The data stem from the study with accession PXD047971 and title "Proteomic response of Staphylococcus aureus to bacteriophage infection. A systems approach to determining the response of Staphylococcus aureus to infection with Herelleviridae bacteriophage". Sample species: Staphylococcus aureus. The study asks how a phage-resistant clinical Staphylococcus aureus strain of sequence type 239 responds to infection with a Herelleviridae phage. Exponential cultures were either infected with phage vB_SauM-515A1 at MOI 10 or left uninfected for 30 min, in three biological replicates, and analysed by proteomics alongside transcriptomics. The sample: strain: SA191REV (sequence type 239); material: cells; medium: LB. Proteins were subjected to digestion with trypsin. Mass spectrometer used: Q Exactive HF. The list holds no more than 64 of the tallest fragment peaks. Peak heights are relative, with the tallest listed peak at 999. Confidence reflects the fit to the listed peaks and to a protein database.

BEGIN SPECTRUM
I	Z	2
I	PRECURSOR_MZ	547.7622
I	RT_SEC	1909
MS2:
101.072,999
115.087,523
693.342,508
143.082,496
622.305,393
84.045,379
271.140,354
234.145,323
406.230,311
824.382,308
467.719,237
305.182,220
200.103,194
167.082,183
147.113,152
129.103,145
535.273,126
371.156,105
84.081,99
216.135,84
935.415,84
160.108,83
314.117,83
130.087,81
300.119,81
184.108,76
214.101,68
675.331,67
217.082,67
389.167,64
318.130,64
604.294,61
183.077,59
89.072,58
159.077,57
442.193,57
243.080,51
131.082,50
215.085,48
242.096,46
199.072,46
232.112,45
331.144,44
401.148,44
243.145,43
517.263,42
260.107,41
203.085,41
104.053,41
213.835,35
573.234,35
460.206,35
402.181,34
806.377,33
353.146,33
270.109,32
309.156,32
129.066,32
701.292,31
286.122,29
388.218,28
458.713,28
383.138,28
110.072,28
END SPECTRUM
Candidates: {"AAQMASETASK": "99%"}
Calculated monoisotopic mass: 1093.5074 Da | Precursor mass error: +2.3 ppm | Intensity explained: 84% | Cleavages seen: 9 of 10 | From protein: Small ribosomal subunit protein uS11 (rpsK, P66356) | Residues whose order the peaks leave open: none
Peak identities: Imm-E-H2O = 84.045 | Imm-K-NH3 = 84.081 | Imm-Q = 101.072 | Imm-M = 104.053 | a2+ = 115.087 | y1-H2O+ = 129.103 | y1-NH3+ = 130.087 | AS-CO internal = 131.082 | b2+ = 143.082 | y1+ = 147.113 | AS internal = 159.077 | SE-H2O internal = 199.072 | AQ internal = 200.103 | MA internal = 203.085 | y2-H2O+ = 216.135 | SE internal = 217.082 | QM-CO internal = 232.112 | y2+ = 234.145 | a3+ = 243.145 | QM internal = 260.107 | b3+ = 271.140 | SET-H2O internal = 300.119 | y3+ = 305.182 | SET internal = 318.130 | AQM internal = 331.144 | y4-H2O+ = 388.218 | ASET internal = 389.167 | b4+ = 402.181 | y4+ = 406.230 | y9-H2O++ = 467.719 | y5-H2O+ = 517.263 | y5+ = 535.273 | y6-H2O+ = 604.294 | y6+ = 622.305 | y7-H2O+ = 675.331 | y7+ = 693.342 | y8-H2O+ = 806.377 | y8+ = 824.382 | y9-NH3+ = 935.415